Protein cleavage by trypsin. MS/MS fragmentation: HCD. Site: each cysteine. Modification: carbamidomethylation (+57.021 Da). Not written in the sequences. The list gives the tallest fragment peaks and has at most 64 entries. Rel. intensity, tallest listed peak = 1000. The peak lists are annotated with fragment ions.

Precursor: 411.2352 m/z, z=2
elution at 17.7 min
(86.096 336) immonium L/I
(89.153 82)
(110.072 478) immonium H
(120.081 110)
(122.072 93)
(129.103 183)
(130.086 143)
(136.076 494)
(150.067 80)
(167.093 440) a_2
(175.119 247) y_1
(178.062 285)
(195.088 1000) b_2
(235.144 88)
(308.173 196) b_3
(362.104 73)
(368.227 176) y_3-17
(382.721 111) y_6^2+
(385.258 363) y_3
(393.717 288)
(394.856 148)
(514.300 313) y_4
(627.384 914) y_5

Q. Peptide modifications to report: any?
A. No, none to report.

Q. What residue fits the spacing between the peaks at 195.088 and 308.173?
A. They sit 113.085 apart, and that matches leucine or isoleucine (L/I) (residue mass 113.084).

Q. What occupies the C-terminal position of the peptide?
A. Arginine, symbol R.

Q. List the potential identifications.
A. {"GHLEPLR": 0.99}

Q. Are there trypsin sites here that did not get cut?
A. No missed cleavages.

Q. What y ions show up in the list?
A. y1, y3, y4, y5 and y6.